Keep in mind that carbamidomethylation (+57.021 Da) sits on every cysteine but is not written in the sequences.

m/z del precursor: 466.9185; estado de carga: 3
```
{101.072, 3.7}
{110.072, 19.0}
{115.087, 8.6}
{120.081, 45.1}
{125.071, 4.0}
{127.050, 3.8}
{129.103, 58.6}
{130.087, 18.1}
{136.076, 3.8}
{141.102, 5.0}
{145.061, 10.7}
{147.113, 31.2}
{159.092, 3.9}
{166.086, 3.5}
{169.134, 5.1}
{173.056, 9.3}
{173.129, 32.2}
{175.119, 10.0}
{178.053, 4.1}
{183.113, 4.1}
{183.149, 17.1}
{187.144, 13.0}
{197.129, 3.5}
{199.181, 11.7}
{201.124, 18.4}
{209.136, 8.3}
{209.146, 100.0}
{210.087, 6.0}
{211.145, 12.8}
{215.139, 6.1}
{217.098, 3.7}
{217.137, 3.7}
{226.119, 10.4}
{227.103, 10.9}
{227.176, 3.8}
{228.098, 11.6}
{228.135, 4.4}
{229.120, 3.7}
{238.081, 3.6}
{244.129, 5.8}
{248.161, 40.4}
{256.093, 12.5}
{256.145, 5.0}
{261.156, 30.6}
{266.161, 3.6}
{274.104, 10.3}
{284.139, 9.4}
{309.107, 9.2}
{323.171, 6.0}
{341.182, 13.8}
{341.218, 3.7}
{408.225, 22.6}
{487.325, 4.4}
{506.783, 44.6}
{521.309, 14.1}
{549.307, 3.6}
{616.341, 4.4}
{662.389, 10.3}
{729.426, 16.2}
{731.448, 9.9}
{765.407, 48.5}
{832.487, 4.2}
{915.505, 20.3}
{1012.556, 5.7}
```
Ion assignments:
147.113,y1+ +K
248.161,y2+ +T
616.341,y5+ +RPD
729.426,y6+ +L
915.505,y7+ +W
1012.556,y8+ +P
506.783,y8++
173.056,b2+ +DG
274.104,b3+ +T
129.103,y1-H2O+
130.087,y1-NH3+
256.093,b3-H2O+
145.061,a2+
765.407,PWLRPD internal
159.092,immonium W
Ranked matches:
1. DGTLPWLRPDTK (prob. 0.99)
Elemental formula: C63H99N17O19
Calculated mass: 1397.7303 Da
Bond coverage: 8 of 11
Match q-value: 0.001
Neutral mass: 1397.734 Da
Residues the ladder does not order: D1-G2, R8-D10

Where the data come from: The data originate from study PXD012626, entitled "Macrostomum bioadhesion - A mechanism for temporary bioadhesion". Source organism: Macrostomum lignano. The study identifies the proteins behind temporary adhesion in the flatworm Macrostomum lignano. Adhesive footprints from intact and tail-amputated worms, deglycosylated tail tissue, and lectin PNA pull-downs with blocked-lectin controls were analysed by LC-MS/MS after digestion with different proteases. Conditions of this sample: strain: DV1; material: tail tissue; extract: deglycosylated. The digestion used trypsin. MS2 spectra: HCD, acquired on Q Exactive.